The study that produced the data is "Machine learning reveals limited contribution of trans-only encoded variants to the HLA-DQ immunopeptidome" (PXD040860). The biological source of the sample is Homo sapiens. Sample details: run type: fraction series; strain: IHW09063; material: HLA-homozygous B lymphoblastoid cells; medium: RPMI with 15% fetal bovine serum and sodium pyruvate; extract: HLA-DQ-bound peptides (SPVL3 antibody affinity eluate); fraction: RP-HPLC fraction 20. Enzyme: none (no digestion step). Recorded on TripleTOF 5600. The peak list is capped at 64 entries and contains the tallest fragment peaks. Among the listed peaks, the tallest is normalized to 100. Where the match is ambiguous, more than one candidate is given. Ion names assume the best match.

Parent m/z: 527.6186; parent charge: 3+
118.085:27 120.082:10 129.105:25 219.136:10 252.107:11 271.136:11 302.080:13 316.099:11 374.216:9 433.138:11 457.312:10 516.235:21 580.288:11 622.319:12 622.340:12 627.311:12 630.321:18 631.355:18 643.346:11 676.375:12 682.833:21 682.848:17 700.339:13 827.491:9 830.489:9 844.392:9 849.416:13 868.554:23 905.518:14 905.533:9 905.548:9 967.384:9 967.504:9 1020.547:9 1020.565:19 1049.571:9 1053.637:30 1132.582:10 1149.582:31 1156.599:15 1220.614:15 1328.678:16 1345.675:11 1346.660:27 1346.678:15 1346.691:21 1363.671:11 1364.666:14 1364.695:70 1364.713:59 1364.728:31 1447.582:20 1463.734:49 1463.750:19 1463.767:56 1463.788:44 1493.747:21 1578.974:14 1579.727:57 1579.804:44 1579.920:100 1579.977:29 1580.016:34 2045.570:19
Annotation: b13 (1364.695) | b10 (1149.582) | y1 (118.085) | b14 (1463.750) | b13++ (682.848) | b13-H2O (1346.678) | b11 (1220.614) | b8 (905.518) | b5 (622.340) | b10-NH3 (1132.582) | b9 (1020.547)
Best match: KELNHLAVDEASGVV
Estimated probability: 0.99
Mods: none; Elemental formula: C68H113N19O24; Calculated mass: 1579.8206 Da; Precursor mass error: +8.5 ppm; Bonds covered: 7 of 14; Taxon: Homo sapiens; Neutral mass: 1579.834 Da; Order not fixed by the main ion series: K1-H5, L6-V8, S12-G13